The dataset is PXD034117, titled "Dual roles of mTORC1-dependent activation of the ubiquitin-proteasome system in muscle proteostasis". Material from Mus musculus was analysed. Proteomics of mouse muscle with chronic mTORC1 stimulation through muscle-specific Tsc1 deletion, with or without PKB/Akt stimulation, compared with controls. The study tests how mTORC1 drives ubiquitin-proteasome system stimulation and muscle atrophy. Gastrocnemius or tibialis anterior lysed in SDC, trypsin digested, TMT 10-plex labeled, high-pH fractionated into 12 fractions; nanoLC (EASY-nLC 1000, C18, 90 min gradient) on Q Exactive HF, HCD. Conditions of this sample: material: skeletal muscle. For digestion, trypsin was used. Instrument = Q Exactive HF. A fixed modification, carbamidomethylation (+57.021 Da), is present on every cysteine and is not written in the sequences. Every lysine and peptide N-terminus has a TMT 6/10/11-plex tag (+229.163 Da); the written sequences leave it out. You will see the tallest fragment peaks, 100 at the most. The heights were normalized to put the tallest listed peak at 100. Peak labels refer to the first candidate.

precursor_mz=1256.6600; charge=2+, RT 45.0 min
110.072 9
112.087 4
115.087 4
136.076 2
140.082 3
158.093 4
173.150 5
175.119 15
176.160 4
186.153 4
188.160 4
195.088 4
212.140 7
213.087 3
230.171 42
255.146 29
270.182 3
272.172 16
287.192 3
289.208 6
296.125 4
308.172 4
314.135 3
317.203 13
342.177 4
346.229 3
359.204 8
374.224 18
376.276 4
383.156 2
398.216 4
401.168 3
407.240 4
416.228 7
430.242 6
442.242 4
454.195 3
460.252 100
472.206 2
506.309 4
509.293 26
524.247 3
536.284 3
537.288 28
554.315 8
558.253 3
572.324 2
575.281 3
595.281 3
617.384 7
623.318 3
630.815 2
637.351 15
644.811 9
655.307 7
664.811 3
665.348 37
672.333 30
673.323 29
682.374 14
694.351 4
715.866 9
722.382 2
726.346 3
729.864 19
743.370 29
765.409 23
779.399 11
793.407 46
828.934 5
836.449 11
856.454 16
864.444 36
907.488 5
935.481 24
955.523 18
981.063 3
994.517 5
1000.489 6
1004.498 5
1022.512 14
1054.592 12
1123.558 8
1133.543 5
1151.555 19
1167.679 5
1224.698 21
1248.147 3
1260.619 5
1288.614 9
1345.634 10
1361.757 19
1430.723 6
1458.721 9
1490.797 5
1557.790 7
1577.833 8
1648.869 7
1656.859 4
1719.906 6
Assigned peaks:
110.072	imm(H)
112.087	imm(R-17)
136.076	imm(Y)
158.093	y1-17
175.119	y1
195.088	HG internal
213.087	PD internal
230.171	whole tag
255.146	y2-17
270.182	GLV internal
272.172	y2
289.208	a1
296.125	PDT-18 internal
308.172	HGL internal
314.135	PDT internal
317.203	b1
342.177	y3-17
346.229	a2
359.204	y3
374.224	b2
401.168	PDTS internal
407.240	HGLV internal
442.242	y4-18
460.252	y4
509.293	a3
537.288	b3
558.253	y5-17
575.281	y5
637.351	a4
655.307	y6-17
664.811	b11-17^2
665.348	b4
672.333	y6
673.323	b11^2
726.346	y7-17
729.864	b12^2
743.370	y7
765.409	a5
779.399	b13^2
793.407	b5
828.934	b14^2
836.449	a6
856.454	y8
864.444	b6
907.488	a7
935.481	b7
955.523	y9
994.517	a8
1004.498	b8-18
1022.512	b8
1054.592	y10
1123.558	a9
1133.543	b9-18
1151.555	b9
1167.679	y11
1224.698	y12
1248.147	prec-17^2
1260.619	a10
1288.614	b10
1345.634	b11
1361.757	y13
1430.723	a12
1458.721	b12
1490.797	y14
1557.790	b13
1577.833	y15
1648.869	y16
1656.859	b14
1719.906	y17
Proposed sequence: SGYQQAASEHGLVVIAPDTSPR (99%)
Elemental formula: C106[13C]4H175N30[15N]O36
Theoretical neutral mass: 2511.2921 Da
Error: +5.3 ppm
Matched intensity: 86%
Bond coverage: 21 of 21
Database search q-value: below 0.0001
From protein: S-formylglutathione hydrolase (Esd, Q9R0P3)
Observed mass: 2511.305 Da